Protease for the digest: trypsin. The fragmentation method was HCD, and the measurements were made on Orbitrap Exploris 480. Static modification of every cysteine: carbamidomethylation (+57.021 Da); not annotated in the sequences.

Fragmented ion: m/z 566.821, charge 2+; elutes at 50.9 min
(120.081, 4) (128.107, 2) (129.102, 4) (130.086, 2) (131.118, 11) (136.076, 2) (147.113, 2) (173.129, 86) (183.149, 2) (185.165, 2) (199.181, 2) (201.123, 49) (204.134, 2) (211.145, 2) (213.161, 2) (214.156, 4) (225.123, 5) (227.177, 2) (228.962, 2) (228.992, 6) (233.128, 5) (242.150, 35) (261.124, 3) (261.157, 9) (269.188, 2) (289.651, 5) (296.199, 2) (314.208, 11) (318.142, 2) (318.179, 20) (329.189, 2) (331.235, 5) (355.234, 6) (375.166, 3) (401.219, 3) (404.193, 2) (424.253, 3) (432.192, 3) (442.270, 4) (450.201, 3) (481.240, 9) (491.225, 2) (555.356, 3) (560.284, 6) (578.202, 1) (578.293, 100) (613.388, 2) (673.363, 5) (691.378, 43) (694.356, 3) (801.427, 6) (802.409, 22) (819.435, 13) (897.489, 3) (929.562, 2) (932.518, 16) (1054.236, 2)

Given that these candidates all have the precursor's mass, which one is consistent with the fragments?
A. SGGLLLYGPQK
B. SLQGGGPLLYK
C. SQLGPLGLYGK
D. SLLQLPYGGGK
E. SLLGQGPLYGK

D - SLLQLPYGGGK. b and y ion matches: 1 for A, 3 for B, 2 for C, 14 for D and 6 for E.

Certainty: high
Peak identities:
578.293,y6+
173.129,a2+
201.123,b2+
691.378,y7+
242.150,LQ internal
802.409,y8-NH3+
318.179,y4+
932.518,y9+
819.435,y8+
314.208,b3+
481.240,y5+
261.157,y3+
355.234,LLQ internal
233.128,PY-CO internal
289.651,y6++
214.156,LQ-CO internal
129.102,y1-H2O+
442.270,b4+
375.166,PYGG internal
261.124,PY internal
555.356,b5+
424.253,b4-H2O+
204.134,y2+
199.181,LL-CO internal
147.113,y1+
227.177,LL internal
296.199,b3-H2O+
183.149,LP-CO internal
136.076,immonium Y
211.145,LP internal
130.086,y1-NH3+